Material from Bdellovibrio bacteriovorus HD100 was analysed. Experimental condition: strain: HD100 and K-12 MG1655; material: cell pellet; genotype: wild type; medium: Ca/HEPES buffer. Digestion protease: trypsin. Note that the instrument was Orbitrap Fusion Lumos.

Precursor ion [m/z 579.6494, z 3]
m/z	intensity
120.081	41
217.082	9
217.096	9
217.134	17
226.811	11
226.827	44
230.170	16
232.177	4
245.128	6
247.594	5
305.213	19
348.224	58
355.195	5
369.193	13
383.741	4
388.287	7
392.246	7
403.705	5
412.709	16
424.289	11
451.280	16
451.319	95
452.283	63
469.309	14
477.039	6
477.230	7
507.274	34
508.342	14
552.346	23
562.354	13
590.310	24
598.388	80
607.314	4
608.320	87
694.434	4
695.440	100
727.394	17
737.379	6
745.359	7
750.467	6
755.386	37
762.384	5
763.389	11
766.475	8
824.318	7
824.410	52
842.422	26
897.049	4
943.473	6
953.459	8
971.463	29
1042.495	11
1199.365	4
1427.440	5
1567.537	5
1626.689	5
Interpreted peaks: 451.319 [y(1)], 598.388 [y(2)], 695.440 [y(3)], 348.224 [y(3)++], 766.475 [y(4)], 383.741 [y(4)++], 392.246 [b(1)], 507.274 [b(2)], 608.320 [b(3)], 755.386 [b(4)], 842.422 [b(5)], 971.463 [b(6)], 1042.495 [b(7)], 590.310 [b(3)-H2O], 737.379 [b(4)-H2O], 824.410 [b(5)-H2O], 953.459 [b(6)-H2O], 727.394 [a(4)], 943.473 [a(6)], 217.082 [DT internal], 217.134 [PF-CO internal], 245.128 [PF internal], 120.081 [imm F], 305.213 [cleaved tag]
First choice: (tmtpro)-SDTFSEAPFK(tmtpro)
Confidence in the match: high
Precursor mass error: -0.8 ppm
Share of listed intensity explained: 68%
Cleavages seen: 9 of 9
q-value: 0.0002
Neutral mass: 1735.926 Da
Residues the ladder does not order: none